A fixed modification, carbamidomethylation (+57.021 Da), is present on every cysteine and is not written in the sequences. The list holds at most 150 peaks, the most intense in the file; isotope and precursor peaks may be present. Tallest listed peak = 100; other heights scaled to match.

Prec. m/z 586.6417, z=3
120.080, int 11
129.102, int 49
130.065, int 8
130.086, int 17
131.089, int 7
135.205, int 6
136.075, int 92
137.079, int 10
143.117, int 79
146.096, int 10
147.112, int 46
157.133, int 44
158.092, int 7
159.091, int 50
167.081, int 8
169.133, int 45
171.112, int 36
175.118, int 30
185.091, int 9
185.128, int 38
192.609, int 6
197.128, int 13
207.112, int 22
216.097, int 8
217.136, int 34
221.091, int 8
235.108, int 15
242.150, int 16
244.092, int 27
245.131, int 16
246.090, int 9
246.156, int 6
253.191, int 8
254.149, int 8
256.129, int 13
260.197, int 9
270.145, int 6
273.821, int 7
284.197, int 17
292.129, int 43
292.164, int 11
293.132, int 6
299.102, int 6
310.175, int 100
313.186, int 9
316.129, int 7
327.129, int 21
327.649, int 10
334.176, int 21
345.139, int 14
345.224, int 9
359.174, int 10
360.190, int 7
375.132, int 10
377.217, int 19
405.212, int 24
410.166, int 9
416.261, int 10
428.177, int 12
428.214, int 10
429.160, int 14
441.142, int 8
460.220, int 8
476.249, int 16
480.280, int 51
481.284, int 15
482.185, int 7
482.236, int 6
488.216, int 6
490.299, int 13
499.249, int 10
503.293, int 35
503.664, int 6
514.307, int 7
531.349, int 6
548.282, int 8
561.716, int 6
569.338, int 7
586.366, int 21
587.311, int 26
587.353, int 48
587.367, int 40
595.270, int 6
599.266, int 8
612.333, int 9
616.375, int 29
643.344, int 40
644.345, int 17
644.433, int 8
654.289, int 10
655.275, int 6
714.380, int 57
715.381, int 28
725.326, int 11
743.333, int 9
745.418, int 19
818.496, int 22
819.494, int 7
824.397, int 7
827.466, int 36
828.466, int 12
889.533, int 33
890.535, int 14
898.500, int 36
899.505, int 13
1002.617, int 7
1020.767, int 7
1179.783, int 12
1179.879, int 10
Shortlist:
1) LMNETTAVALAYGIYK	secure
PTMs: none
Precursor error: -2.1 ppm
Measured neutral mass: 1756.903 Da
Order taken from the database: L1-M2, T5-V8, G13-I14
Assigned peaks: 147.11 (y1 +K); 310.18 (y2 +Y); 480.28 (y4 +GI); 643.34 (y5 +Y); 714.38 (y6 +A); 827.47 (y7 +L); 898.50 (y8 +A); 245.13 (b2 +LM); 359.17 (b3 +N); 488.22 (b4 +E); 129.10 (y1-H2O); 130.09 (y1-NH3); 292.16 (y2-H2O); 743.33 (b7-H2O); 217.14 (a2); 460.22 (a4); 242.15 (int. AVA); 284.20 (int. VAL); 292.13 (int. AYG); 327.13 (int. NET-H2O); 334.18 (int. YGI); 345.14 (int. NET); 375.13 (int. MNE); 405.21 (int. LAYG); 136.08 (immonium Y); 137.08 (immonium Y isotope); 293.13 (int. AYG isotope); 481.28 (y4 isotope); 644.35 (y5 isotope); 715.38 (y6 isotope); 828.47 (y7 isotope); 899.51 (y8 isotope)

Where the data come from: Organism of origin: Homo sapiens. Sample details: strain: OCI-AML5; material: cells. The proteins were cleaved with trypsin. The fragmentation method was HCD, and the measurements were made on Q Exactive HF.